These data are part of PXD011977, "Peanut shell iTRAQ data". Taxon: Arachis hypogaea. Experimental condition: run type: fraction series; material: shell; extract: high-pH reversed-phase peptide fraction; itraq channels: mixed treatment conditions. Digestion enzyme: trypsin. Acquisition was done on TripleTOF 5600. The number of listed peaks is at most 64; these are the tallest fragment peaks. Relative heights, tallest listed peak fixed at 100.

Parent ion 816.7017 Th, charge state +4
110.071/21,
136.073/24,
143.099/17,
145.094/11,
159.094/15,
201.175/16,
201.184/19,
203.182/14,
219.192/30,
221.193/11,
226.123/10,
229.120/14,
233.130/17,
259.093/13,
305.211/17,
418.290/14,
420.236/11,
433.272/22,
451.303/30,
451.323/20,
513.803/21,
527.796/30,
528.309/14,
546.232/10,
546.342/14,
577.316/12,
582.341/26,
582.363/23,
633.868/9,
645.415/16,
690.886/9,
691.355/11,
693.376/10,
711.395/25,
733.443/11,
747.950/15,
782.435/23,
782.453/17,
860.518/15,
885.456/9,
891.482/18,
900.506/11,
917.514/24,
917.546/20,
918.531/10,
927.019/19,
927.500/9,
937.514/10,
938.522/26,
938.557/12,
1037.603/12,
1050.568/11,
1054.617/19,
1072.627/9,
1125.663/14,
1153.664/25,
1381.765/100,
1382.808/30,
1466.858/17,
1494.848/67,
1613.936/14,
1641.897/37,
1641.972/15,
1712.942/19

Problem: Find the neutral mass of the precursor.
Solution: By the relation M = (m/z − 1.00728) × 4, M is 3262.778 Da.

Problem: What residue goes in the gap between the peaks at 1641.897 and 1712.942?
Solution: Subtraction gives 71.045, which matches the residue mass of alanine (A) (71.037).

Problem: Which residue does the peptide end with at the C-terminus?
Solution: K, lysine.

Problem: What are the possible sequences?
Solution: (itraq8)-QLVSQGHVLDLFASALDQVGVAEMK(itraq8)
Confidence in the match: firm

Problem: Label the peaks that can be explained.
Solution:
110.071	immonium H
305.211	tag ion
433.272	b1
451.323	y1
527.796	b7^2+
546.342	b2
582.363	y2
633.868	b9^2+
645.415	b3
693.376	y3-H2O
711.395	y3
782.435	y4
860.518	b5
885.456	y14^2+
891.482	b14-H2O^2+
900.506	b14^2+
917.546	b6
927.019	b15-H2O^2+
927.500	b15-NH3^2+
938.522	y6
1037.603	y7
1125.663	a8
1153.664	b8
1381.765	b10
1466.858	a11
1494.848	b11
1641.897	b12
1712.942	b13

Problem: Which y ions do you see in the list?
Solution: y1, y2, y3, y4, y6, y7 and y14.

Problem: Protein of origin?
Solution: Protein transport protein SEC23 (Ahy_B03g061792, A0A444ZRY2), residues 352 to 376 (shared; other genes: 2).